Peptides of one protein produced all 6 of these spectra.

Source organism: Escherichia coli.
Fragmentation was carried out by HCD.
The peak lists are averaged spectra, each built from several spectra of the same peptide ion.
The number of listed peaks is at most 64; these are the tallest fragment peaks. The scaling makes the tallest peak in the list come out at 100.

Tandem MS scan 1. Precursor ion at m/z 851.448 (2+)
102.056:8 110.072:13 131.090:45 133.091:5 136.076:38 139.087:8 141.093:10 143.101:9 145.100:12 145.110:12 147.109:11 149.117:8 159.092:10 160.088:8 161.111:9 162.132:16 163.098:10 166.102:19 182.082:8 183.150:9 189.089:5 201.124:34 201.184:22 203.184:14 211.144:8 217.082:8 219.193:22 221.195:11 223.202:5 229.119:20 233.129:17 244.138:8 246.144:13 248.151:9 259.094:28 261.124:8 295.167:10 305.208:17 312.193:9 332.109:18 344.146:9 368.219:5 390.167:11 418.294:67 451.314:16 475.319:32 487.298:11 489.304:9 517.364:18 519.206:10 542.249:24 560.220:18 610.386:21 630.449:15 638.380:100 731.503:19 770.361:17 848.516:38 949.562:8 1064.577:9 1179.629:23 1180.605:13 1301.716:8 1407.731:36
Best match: [+304.2054]-LGYPITDDLDIY
Confidence in the match: 0.99
Assigned peaks:
  136.076 imm Y
  182.082 y1
  295.167 y2
  305.208 intact tag
  312.193 internal PIT
  332.109 internal TDD
  344.146 internal DDL
  418.294 b1
  475.319 b2
  542.249 internal PITDD
  610.386 a3
  638.380 b3
  848.516 b5
  949.562 b6
  1064.577 b7
  1179.629 b8
  1407.731 b10

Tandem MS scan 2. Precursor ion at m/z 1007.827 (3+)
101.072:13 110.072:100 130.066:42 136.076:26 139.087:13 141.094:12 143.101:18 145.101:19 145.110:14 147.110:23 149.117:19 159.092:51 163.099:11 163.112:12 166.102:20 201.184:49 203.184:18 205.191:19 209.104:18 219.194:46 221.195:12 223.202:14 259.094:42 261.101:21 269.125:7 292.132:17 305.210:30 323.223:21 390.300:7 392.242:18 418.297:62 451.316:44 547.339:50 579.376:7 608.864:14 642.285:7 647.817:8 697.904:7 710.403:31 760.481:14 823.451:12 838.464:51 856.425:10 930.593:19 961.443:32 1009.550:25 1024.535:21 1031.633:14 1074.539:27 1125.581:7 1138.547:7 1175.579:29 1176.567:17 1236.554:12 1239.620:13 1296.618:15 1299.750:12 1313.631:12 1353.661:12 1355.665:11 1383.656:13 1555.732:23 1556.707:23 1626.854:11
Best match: [+304.2054]-LEYQWTNNIGDAHTIGTRPDN[+0.9840]GML
Confidence in the match: 0.99
Assigned peaks:
  101.072 imm Q
  110.072 imm H
  136.076 imm Y
  159.092 imm W
  305.210 intact tag
  390.300 a1
  418.297 b1
  547.339 b2
  647.817 y12-H2O^2
  710.403 b3
  838.464 b4
  961.443 y9
  1024.535 b5
  1074.539 y10
  1125.581 b6
  1175.579 y11
  1176.567 y11 M+1
  1239.620 b7
  1353.661 b8
  1383.656 y13
  1555.732 y15

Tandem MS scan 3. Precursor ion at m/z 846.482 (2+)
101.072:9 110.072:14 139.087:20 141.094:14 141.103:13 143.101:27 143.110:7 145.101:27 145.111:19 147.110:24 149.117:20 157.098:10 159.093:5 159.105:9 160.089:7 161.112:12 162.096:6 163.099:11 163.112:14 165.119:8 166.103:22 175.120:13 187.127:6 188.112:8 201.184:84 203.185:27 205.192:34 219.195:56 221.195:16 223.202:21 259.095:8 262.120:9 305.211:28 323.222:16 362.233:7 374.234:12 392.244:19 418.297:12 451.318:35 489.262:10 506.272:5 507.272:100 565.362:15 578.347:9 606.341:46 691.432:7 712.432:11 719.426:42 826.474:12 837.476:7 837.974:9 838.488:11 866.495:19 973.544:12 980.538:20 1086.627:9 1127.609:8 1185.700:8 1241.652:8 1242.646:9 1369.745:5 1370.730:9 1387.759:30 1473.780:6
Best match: [+304.2054]-SDVLFNFNK[+304.2054]
Confidence in the match: 0.99
Assigned peaks:
  305.211 intact tag
  392.244 b1
  451.318 y1
  489.262 b2-H2O
  507.272 b2
  565.362 y2
  578.347 a3
  606.341 b3
  691.432 a4
  712.432 y3
  719.426 b4
  826.474 y4
  837.476 precursor-H2O^2
  837.974 precursor-NH3^2
  838.488 a5
  866.495 b5
  973.544 y5
  980.538 b6
  1086.627 y6
  1127.609 b7
  1185.700 y7
  1241.652 b8
  1242.646 b8 M+1

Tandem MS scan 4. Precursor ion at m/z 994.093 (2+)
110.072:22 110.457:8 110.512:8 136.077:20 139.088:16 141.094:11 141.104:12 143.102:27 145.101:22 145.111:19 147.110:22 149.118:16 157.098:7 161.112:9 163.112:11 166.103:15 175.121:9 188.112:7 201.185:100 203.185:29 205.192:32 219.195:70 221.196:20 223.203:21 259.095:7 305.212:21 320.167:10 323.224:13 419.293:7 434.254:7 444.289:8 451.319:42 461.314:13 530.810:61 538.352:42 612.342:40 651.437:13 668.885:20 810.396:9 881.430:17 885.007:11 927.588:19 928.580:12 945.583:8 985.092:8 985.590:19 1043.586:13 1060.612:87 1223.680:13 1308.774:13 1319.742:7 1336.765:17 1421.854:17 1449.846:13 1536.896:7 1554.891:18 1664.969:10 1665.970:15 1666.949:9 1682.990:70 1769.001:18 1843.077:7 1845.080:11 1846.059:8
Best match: [+304.2054]-RAQSVVDYLISK[+304.2054]
Confidence in the match: 0.99
Assigned peaks:
  136.077 imm Y
  305.212 intact tag
  451.319 y1
  461.314 b1
  530.810 b7^2
  538.352 y2
  612.342 b8^2
  651.437 y3
  668.885 b9^2
  927.588 y5
  928.580 y5 M+1
  945.583 b6
  985.092 precursor-H2O^2
  985.590 precursor-NH3^2
  1043.586 b7-NH3
  1060.612 b7
  1223.680 b8
  1308.774 a9
  1319.742 b9-NH3
  1336.765 b9
  1421.854 a10
  1449.846 b10
  1536.896 b11

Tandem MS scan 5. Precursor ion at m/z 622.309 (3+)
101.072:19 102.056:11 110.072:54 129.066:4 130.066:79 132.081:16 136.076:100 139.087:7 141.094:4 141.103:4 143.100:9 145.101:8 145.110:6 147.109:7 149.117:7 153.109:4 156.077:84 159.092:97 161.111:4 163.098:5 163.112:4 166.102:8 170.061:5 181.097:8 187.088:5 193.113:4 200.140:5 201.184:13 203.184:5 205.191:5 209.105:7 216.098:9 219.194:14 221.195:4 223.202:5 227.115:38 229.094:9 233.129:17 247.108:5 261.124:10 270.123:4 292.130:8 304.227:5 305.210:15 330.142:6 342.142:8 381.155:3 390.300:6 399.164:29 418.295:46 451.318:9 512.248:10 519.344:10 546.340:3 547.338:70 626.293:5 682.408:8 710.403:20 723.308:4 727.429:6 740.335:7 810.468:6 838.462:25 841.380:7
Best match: [+304.2054]-LEYQWTNNIGDAH
Confidence in the match: 0.99
Assigned peaks:
  101.072 imm Q
  102.056 imm E
  110.072 imm H
  136.076 imm Y
  156.077 y1
  159.092 imm W
  209.105 y2-H2O
  216.098 internal TN
  227.115 y2
  229.094 internal NN
  292.130 internal YQ
  305.210 intact tag
  330.142 internal TNN
  342.142 y3
  381.155 y4-H2O
  390.300 a1
  399.164 y4
  418.295 b1
  512.248 y5
  519.344 a2
  547.338 b2
  626.293 y6
  682.408 a3
  710.403 b3
  723.308 y7-NH3
  740.335 y7
  810.468 a4
  838.462 b4
  841.380 y8

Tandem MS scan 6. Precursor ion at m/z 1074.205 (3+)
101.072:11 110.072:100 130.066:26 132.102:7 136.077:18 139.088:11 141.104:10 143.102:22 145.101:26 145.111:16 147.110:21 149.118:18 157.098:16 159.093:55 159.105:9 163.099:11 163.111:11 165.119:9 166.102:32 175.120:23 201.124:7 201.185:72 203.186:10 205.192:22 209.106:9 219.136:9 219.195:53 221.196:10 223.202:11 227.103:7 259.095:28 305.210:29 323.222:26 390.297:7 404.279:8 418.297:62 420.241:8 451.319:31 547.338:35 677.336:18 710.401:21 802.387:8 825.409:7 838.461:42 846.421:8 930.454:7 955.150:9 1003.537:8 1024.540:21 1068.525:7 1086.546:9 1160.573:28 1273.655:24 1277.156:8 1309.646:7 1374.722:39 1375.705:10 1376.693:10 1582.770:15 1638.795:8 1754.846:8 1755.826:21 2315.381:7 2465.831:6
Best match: [+304.2054]-LEYQWTNNIGDAHTIGTRPDNGMLSL
Confidence in the match: 0.99
Assigned peaks:
  101.072 imm Q
  110.072 imm H
  132.102 y1
  136.077 imm Y
  159.093 imm W
  201.124 y2-H2O
  209.106 internal AH
  219.136 y2
  305.210 intact tag
  390.297 a1
  418.297 b1
  547.338 b2
  710.401 b3
  838.461 b4
  1024.540 b5
  1068.525 precursor-NH3^3
  1160.573 y11
  1273.655 y12
  1374.722 y13
  1375.705 y13 M+1
  1376.693 y13 M+2
  1638.795 b11
  1754.846 y17

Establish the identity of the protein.
Outer membrane protein A (ompA, P0A910).

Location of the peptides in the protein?
LGYPITDDLDIY (104-115), LEYQWTNNIGDAH (160-172), LEYQWTNNIGDAHTIGTRPDNGML (160-183), LEYQWTNNIGDAHTIGTRPDNGMLSL (160-185), SDVLFNFNK (219-227), RAQSVVDYLISK (277-288).

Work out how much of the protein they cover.
59 out of 346 residues (17%).